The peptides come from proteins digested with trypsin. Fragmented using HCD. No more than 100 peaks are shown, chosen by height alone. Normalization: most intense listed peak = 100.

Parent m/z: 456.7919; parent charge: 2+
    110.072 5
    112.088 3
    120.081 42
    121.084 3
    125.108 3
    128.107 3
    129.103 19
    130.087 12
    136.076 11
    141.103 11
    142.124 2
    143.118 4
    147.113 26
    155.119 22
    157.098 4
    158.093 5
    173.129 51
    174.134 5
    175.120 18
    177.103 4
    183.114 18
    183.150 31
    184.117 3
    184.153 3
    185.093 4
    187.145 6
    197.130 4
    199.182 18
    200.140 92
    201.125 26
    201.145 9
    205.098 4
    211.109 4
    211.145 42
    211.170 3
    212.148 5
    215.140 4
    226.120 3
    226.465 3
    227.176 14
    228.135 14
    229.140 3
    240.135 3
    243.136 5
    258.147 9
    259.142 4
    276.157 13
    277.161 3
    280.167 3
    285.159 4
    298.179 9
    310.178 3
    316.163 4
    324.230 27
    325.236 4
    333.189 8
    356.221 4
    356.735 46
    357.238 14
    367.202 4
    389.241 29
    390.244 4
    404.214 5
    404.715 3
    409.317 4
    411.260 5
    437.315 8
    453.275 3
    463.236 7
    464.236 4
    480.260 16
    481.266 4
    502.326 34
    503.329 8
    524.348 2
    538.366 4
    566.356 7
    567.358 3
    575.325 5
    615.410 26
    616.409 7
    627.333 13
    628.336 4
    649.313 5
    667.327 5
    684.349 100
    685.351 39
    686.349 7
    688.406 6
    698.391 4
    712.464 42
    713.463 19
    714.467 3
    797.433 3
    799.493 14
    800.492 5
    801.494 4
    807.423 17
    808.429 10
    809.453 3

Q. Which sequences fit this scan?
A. ISPLILEK
Conf.: high

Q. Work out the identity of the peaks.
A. 129.103 (y1-H2O+); 130.087 (y1-NH3+); 147.113 (y1+); 173.129 (a2+); 174.134 (a2+ isotope); 183.114 (b2-H2O+); 184.117 (b2-H2O+ isotope); 201.125 (b2+); 258.147 (y2-H2O+); 276.157 (y2+); 277.161 (y2+ isotope); 280.167 (b3-H2O+); 298.179 (b3+); 324.230 (int PLI); 325.236 (int PLI isotope); 356.221 (int ILE); 356.735 (y6++); 357.238 (y6++ isotope); 389.241 (y3+); 390.244 (y3+ isotope); 411.260 (b4+); 437.315 (int PLIL); 502.326 (y4+); 503.329 (y4+ isotope); 524.348 (b5+); 566.356 (int PLILE); 567.358 (int PLILE isotope); 615.410 (y5+); 616.409 (y5+ isotope); 712.464 (y6+); 713.463 (y6+ isotope); 714.467 (y6+ 2nd isotope); 799.493 (y7+); 800.492 (y7+ isotope); 801.494 (y7+ 2nd isotope)
Another precursor seems to contribute: NIGFFGTR [z=2] - 175.120 (y1+); 228.135 (b2+); 285.159 (b3+); 333.189 (y3+); 480.260 (y4+); 684.349 (y6+); 797.433 (y7+)